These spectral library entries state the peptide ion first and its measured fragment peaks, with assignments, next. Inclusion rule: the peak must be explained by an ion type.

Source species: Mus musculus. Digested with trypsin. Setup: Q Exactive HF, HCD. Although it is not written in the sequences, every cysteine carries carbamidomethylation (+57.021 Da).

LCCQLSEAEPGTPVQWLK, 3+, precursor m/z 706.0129
147.113	24	y(1)
159.092	14	W immonium
256.129	21	internal PGT
260.196	12	y(2)
325.185	14	internal PVQ
427.249	15	y(7)-H2O^2
446.275	13	y(3)
513.295	31	y(9)^2
562.210	18	b(4)
574.335	15	y(4)
675.296	20	b(5)
744.323	16	b(6)-H2O
770.457	80	y(6)
871.504	11	y(7)
891.370	17	b(7)
928.526	24	y(8)
1007.557	14	y(9)-H2O
1025.576	100	y(9)
Estimated probability: 0.99